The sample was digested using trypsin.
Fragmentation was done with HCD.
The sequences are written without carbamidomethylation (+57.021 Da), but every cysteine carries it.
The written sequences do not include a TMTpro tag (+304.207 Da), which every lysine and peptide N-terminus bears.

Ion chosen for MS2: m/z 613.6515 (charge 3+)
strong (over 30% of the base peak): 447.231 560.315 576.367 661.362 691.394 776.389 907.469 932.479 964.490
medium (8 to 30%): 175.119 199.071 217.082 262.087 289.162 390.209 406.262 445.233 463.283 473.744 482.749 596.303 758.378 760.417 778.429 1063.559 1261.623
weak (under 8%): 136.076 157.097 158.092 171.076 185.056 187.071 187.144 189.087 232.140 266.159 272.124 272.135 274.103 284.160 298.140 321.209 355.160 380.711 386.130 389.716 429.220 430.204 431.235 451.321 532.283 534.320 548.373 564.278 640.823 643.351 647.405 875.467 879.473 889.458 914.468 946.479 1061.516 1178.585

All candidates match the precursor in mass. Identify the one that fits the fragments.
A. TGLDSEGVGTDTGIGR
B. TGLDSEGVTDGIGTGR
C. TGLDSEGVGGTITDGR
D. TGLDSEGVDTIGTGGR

Best fit: D
b and y ions matched in the spectrum: 14 for A, 16 for B, 14 for C and 19 for D.

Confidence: 99%
Assigned peaks:
- 776.389: y8
- 447.231: y5
- 964.490: b7
- 691.394: b4
- 661.362: y7
- 932.479: y10
- 576.367: b3
- 560.315: y6
- 907.469: b6
- 778.429: b5
- 463.283: b2
- 760.417: b5-H2O
- 758.378: y8-H2O
- 217.082: int SE
- 199.071: int SE-H2O
- 289.162: y3
- 390.209: y4
- 175.119: y1
- 406.262: b1
- 1261.623: b10-H2O
- 1063.559: b8
- 158.092: y1-NH3
- 914.468: y10-H2O
- 429.220: y5-H2O
- 946.479: b7-H2O
- 430.204: y5-NH3
- 548.373: a3
- 274.103: int SEG
- 189.087: int SE-CO
- 1178.585: b9
- 272.135: y3-NH3
- 889.458: b6-H2O
- 157.097: int GV
- 643.351: y7-H2O
- 232.140: y2
- 272.124: int GVD
- 879.473: a6
- 187.071: int EG
- 1061.516: y11